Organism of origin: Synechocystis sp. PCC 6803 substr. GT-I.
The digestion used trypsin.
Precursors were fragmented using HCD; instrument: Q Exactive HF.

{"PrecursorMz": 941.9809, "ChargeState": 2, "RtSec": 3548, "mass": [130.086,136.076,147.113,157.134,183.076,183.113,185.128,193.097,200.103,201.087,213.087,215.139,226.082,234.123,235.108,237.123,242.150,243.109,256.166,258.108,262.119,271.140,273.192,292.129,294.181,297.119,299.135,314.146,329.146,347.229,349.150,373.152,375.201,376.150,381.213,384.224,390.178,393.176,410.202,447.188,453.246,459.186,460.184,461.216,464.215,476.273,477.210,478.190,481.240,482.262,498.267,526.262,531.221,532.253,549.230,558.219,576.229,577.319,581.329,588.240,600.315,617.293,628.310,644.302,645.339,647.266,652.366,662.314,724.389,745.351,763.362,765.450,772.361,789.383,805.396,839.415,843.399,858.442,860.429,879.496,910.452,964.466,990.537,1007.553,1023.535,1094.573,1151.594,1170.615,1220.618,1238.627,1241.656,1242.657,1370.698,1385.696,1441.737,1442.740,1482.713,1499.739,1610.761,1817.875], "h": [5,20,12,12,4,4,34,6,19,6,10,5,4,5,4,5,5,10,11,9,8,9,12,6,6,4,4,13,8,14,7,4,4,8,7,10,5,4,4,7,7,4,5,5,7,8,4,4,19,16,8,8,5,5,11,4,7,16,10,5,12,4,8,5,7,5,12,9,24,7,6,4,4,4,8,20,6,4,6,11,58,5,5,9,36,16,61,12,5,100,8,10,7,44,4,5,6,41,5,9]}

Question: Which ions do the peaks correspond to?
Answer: 147.11 y(1) +K; 347.23 y(3) +SI; 476.27 y(4) +E; 577.32 y(5) +T; 724.39 y(6) +F; 839.42 y(7) +D; 910.45 y(8) +A; 1023.54 y(9) +I; 1094.57 y(10) +A; 1151.59 y(11) +G; 1238.63 y(12) +S; 1385.70 y(13) +F; 1499.74 y(14) +N; 185.13 b(2) +LA; 256.17 b(3) +A; 384.22 b(4) +Q; 498.27 b(5) +N; 645.34 b(6) +F; 789.38 b(8) +SG; 860.43 b(9) +A; 130.09 y(1)-NH3; 1220.62 y(12)-H2O; 1482.71 y(14)-NH3; 1610.76 y(15)-NH3; 805.40 y(15)-H2O^2; 481.24 b(5)-NH3; 628.31 b(6)-NH3; 772.36 b(8)-NH3; 843.40 b(9)-NH3; 157.13 a(2); 200.10 int(AQ); 234.12 int(NF-CO); 235.11 int(FS); 242.15 int(GAI); 243.11 int(QN); 262.12 int(NF); 271.14 int(AAQ); 292.13 int(FSG); 314.15 int(AQN); 349.15 int(NFS); 390.18 int(QNF); 461.22 int(AQNF); 477.21 int(QNFS)

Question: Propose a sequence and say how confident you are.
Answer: LAAQNFSGAIADFTESIK
Certainty: 0.99
Other candidates: none

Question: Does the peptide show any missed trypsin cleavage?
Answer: None were missed.